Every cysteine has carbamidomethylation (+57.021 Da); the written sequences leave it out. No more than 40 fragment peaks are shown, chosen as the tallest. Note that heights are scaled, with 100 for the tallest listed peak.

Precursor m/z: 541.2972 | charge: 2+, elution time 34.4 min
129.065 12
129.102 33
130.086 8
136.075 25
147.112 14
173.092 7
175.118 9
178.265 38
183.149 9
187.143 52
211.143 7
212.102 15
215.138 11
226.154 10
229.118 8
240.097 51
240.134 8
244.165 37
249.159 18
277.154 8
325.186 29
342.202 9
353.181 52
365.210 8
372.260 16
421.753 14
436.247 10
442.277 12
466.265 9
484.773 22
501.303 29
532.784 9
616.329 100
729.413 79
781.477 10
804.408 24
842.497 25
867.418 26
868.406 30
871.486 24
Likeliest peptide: (-17.03)-QQILDEKPK (prob. 0.99)
PTMs: cyclisation to pyroglutamate on the N-terminus; Molecular formula: C48H80N12O16; Precursor mass error: -1.5 ppm; Bonds covered: 7 of 8; Measured neutral mass: 1080.580 Da
Peak assignments:
  129.102 y(1)-H2O
  130.086 y(1)-NH3
  147.112 y(1)
  212.102 a(2)
  226.154 y(2)-H2O
  229.118 internal LD
  240.097 b(2)
  244.165 y(2)
  325.186 a(3)
  342.202 internal ILD
  353.181 b(3)
  365.210 y(6)++
  372.260 y(3)
  421.753 y(7)++
  466.265 b(4)
  501.303 y(4)
  532.784 prec-NH3++
  616.329 y(5)
  729.413 y(6)
  842.497 y(7)

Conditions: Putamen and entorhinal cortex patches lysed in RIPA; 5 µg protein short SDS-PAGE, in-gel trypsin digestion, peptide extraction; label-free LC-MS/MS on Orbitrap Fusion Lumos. Sample details: organism: Papio (baboon). Proteolysis was carried out with trypsin. Data were collected with HCD fragmentation on Orbitrap Fusion Lumos.